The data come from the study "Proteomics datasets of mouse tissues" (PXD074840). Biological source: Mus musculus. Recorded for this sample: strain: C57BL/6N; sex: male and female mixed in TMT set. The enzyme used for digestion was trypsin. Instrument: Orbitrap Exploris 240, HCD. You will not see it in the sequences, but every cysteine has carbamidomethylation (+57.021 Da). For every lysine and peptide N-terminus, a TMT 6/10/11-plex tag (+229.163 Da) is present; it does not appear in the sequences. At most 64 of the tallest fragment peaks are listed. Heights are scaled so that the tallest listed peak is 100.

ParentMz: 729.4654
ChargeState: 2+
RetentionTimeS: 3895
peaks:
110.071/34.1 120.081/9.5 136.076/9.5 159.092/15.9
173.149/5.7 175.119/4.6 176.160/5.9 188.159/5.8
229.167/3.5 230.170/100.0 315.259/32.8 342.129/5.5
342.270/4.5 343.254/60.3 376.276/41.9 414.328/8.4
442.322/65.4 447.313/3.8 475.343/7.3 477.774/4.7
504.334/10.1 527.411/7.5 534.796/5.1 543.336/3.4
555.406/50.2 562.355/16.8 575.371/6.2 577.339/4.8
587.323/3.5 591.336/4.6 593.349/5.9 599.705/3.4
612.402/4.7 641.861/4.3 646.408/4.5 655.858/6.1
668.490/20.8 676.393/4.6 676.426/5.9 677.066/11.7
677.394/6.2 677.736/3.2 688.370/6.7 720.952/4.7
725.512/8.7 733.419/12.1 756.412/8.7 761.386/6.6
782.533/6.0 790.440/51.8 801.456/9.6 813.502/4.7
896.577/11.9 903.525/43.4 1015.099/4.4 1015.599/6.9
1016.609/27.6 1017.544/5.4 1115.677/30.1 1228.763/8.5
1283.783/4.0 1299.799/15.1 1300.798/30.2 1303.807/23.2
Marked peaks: {"whole tag": 230.170, "b2": 442.322, "b1": 343.254, "y5": 790.440, "b3": 555.406, "y6": 903.525, "y1": 376.276, "a1": 315.259, "y8": 1115.677, "y7": 1016.609, "b4": 668.490, "y2": 562.355, "imm(W)": 159.092, "y4": 733.419, "b7": 896.577, "b5": 725.512, "a2": 414.328, "a3": 527.411, "b6": 782.533, "precursor-17^2+": 720.952, "y3": 676.393}
Candidates:
  IVILGGNWK - firm, 99%
Chemical formula: C64[13C]8H118N14[15N]2O15 | Precursor mass error: -0.6 ppm | Bond coverage: 8 of 8 | Protein's organism: Mus musculus | Neutral mass: 1456.916 Da | Residues the ladder does not order: none
Looks chimeric with: LEDTLWAGLTDQHVK (3+), giving y2 475.343, b3 587.323, y3 612.402, b4 688.370, b5 801.456